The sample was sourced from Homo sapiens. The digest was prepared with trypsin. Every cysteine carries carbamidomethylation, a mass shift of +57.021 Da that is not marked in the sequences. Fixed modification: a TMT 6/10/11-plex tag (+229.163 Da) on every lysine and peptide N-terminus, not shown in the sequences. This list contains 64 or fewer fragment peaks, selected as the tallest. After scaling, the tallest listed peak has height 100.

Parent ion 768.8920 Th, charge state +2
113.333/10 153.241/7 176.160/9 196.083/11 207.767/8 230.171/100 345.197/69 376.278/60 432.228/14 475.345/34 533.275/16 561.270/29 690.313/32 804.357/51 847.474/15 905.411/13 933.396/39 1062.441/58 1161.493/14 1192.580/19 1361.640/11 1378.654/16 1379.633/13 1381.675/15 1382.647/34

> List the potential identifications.
DSEENEEVK (high, 99%)

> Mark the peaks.
intact tag 230.17, b1 345.20, y1 376.28, b7 1062.44, b5 804.36, b6 933.40, y2 475.35, b4 690.31, b3 561.27, y8 1192.58, a3 533.28, y5 847.47, b2 432.23